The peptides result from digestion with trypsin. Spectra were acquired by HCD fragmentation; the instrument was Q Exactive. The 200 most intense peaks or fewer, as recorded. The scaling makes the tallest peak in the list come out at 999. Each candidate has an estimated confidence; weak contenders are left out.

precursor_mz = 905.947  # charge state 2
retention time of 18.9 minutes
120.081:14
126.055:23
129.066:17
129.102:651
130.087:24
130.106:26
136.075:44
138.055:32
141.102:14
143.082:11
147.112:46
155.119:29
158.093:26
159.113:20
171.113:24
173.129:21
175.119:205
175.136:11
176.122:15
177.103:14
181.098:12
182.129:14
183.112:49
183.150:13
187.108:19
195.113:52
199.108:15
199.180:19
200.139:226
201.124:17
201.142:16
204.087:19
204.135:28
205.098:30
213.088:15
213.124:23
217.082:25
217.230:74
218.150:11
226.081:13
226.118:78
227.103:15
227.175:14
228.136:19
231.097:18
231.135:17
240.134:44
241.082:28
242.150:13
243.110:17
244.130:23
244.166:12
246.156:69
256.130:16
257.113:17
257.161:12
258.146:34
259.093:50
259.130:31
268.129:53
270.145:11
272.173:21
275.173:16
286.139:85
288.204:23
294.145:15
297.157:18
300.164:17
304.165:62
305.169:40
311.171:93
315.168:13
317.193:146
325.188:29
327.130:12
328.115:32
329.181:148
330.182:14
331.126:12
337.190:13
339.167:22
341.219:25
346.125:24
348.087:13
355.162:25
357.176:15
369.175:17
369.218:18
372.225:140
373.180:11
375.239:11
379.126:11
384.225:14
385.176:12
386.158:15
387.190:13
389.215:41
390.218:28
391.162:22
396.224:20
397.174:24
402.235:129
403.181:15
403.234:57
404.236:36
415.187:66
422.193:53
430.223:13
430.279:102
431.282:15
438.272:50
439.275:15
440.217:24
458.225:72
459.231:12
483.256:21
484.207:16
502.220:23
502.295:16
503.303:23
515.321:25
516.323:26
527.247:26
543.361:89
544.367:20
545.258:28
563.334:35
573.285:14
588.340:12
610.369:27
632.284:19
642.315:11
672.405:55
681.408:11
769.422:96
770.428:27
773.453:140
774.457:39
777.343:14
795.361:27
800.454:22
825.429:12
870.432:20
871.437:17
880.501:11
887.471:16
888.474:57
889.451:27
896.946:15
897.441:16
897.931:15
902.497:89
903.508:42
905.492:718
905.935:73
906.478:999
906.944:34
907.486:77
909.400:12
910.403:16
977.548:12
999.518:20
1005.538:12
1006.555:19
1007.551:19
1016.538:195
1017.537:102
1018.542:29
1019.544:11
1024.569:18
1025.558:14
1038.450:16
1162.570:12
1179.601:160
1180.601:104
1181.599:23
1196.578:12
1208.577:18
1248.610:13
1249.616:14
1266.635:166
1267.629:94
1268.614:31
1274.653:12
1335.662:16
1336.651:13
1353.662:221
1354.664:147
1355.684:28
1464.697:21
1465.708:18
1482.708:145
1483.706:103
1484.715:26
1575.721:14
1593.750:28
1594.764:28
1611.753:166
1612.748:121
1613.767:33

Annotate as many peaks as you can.
ion	m/z
b2	200.139
y12	1353.662
y1	175.119
y9	1016.538
y11	1266.635
y14	1611.753
y10	1179.601
b3	329.181
y12 M+1	1354.664
y3	317.193
y13	1482.708
y7	773.453
y14 M+1	1612.748
y10 M+1	1180.601
y13 M+1	1483.706
y9 M+1	1017.537
y4	430.279
y11 M+1	1267.629
b3-H2O	311.171
y5	543.361
y8	902.497
b4	458.225
y2	246.156
y6	672.405
int. EE	259.093
b2-NH3	183.112
imm Y	136.075
int. KE-H2O	240.134
y8 M+1	903.508
y7 M+1	774.457
int. KE	258.146
int. EES-H2O	328.115
y9 M+2	1018.542
b5	545.258
y14-H2O	1593.750
int. EE-H2O	241.082
y14-H2O M+1	1594.764
y1-NH3	158.093
y13 M+2	1484.715
b5-H2O	527.247
int. ES	217.082
int. EES	346.125
b4-H2O	440.217
y10 M+2	1181.599
y13-H2O	1464.697
y9-NH3	999.518
y5 M+1	544.367
y15++	870.432
int. LL-CO	199.180
b6	632.284
y13-H2O M+1	1465.708
int. ET	231.097
int. KEE-H2O	369.175
y3-NH3	300.164
y12-H2O	1335.662
p-H2O++ M+1	897.441
b2 M+1	201.142
y1 M+1	176.122
int. ET-H2O	213.088
y4 M+1	431.282
p-H2O++	896.946
int. LL	227.175
b2-H2O	182.129
b7-H2O	777.343
b3 M+1	330.182
y11-NH3	1249.616
int. KEE	387.190
b4 M+1	459.231
b8	909.400
y10-NH3	1162.570
y9 M+3	1019.544
int. AA	143.082

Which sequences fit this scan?
  AKEESSYNETELLAAR: very strong, 99%

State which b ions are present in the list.
b2, b3, b4, b5, b6 and b8.

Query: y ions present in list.
y1, y2, y3, y4, y5, y6, y7, y8, y9, y10, y11, y12, y13, y14 and y15.

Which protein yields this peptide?
Replication factor C subunit 1 (Rfc1, P35601), residues 321 to 336.